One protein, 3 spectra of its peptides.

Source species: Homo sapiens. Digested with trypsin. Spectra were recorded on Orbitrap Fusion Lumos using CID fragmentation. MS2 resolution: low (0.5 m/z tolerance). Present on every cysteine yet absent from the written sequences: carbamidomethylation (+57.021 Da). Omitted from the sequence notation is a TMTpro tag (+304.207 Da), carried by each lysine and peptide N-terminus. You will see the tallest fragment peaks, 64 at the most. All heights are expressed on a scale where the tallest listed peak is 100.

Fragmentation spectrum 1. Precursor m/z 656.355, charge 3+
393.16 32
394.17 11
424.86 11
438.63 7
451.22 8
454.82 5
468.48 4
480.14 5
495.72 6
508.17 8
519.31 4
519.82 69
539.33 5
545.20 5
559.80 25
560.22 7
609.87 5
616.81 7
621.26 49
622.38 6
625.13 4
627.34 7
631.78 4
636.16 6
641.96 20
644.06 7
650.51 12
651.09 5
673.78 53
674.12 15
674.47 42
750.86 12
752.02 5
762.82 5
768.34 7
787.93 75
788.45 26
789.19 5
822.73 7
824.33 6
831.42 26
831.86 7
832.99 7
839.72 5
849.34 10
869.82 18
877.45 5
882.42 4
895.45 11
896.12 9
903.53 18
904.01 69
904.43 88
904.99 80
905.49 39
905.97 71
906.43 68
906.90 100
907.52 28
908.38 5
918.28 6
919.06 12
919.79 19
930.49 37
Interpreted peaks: 393.16 y3+, 394.17 y3+ isotope, 508.17 y4+, 559.80 b7++, 621.26 y5+, 622.38 y5+ isotope, 650.51 p-H2O+++, 673.78 b9++, 787.93 b11++, 831.42 b12++ or y7-H2O+, 849.34 y7+
Proposed peptide: RTVQSLEIDLDSMR
ID confidence: 95%

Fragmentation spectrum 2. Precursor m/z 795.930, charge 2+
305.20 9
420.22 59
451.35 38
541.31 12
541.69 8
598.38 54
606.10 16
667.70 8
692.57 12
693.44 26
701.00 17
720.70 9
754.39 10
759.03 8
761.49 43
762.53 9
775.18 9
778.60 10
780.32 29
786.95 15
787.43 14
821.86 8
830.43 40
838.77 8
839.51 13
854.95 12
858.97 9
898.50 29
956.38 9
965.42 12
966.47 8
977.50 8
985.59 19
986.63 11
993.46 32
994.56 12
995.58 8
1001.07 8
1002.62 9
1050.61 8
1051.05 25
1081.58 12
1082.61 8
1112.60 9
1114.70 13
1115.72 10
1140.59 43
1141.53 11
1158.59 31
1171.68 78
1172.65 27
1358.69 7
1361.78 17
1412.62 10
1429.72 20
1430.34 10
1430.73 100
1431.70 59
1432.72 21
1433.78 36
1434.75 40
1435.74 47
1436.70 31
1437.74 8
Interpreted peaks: 420.22 b1+, 451.35 y1+, 598.38 y2+, 693.44 b3+, 761.49 y3+, 762.53 y3+ isotope, 786.95 p-H2O++, 830.43 b4+, 898.50 y4+, 985.59 y5+, 986.63 y5+ isotope, 993.46 b5+, 994.56 b5+ isotope, 1112.60 a6+, 1140.59 b6+, 1141.53 b6+ isotope, 1171.68 y6+, 1172.65 y6+ isotope
Proposed peptide: DWSHYFK
ID confidence: 99%

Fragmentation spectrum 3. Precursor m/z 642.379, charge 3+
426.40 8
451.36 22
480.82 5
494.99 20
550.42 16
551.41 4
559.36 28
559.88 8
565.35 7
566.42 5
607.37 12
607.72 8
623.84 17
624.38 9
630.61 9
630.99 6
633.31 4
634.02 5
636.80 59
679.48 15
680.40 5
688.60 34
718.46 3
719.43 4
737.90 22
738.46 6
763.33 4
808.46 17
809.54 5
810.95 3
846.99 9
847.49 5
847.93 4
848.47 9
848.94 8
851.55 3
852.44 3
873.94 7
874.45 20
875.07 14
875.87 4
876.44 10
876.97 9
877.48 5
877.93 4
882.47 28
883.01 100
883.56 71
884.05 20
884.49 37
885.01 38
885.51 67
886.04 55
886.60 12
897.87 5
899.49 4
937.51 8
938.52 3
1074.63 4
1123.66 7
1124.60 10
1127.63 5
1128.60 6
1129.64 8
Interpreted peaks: 426.40 b2++, 451.36 y1+, 494.99 b3++, 550.42 y2+, 551.41 y2+ isotope, 559.36 b4++, 623.84 b5++, 636.80 p-H2O+++, 679.48 y3+, 680.40 y3+ isotope, 688.60 b6++, 737.90 b7++, 808.46 y4+, 809.54 y4+ isotope, 851.55 b2+, 937.51 y5+, 938.52 y5+ isotope, 1074.63 y6+
Proposed peptide: KNHEEEVK
ID confidence: 99%

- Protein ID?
  Keratin, type I cytoskeletal 18 (KRT18, P05783).

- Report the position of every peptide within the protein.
  DWSHYFK (125-131), KNHEEEVK (215-222), RTVQSLEIDLDSMR (301-314).

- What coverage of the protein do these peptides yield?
  29/430 residues (7%).